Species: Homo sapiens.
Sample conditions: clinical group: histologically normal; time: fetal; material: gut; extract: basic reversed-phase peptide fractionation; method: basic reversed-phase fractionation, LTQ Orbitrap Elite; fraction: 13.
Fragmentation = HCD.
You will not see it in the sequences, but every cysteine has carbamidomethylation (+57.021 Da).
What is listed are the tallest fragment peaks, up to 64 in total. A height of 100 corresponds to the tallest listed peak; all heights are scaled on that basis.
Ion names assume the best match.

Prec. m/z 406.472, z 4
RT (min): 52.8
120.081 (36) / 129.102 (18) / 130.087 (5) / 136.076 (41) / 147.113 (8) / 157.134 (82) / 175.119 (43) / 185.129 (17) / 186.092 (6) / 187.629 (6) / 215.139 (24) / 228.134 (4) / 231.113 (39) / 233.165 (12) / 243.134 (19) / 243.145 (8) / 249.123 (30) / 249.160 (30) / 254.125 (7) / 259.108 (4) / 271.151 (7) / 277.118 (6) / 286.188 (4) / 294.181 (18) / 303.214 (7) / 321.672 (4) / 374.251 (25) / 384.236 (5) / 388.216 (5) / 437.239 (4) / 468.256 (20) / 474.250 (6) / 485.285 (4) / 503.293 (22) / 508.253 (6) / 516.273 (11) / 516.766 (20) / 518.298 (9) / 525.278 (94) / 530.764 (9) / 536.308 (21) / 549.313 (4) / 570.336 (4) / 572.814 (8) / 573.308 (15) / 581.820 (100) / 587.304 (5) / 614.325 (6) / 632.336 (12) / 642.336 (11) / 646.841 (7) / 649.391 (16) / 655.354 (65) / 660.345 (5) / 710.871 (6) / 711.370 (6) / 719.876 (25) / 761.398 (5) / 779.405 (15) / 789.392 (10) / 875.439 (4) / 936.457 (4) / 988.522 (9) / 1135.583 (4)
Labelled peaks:
mz,ion
175.119,y1
303.214,y2
374.251,y3
187.629,y3++
503.293,y4
632.336,y5
779.405,y6
468.256,y7++
525.278,y8++
581.820,y9++
388.216,y9+++
655.354,y10++
437.239,y10+++
719.876,y11++
185.129,b2
286.188,y2-NH3
485.285,y4-H2O
243.145,y4-H2O++
614.325,y5-H2O
761.398,y6-H2O
516.273,y8-H2O++
516.766,y8-NH3++
572.814,y9-H2O++
573.308,y9-NH3++
646.841,y10-NH3++
710.871,y11-H2O++
157.134,a2
215.139,internal LE-CO
228.134,internal LN
243.134,internal LE
249.123,internal EF-CO
259.108,internal EF-H2O
271.151,internal NR
277.118,internal EF
384.236,internal LNR
120.081,imm(F)
711.370,y11-H2O++ iso1
Plausible peptides: {"ALEFLNRFEEAKR": 0.99}
Modifications: none
Formula: C73H115N21O21
Calculated mass: 1621.8576 Da
Share of listed intensity explained: 71%
Backbone bonds with an ion: 11 of 12
Protein's organism: Homo sapiens
Residues whose order the peaks leave open: A1-L2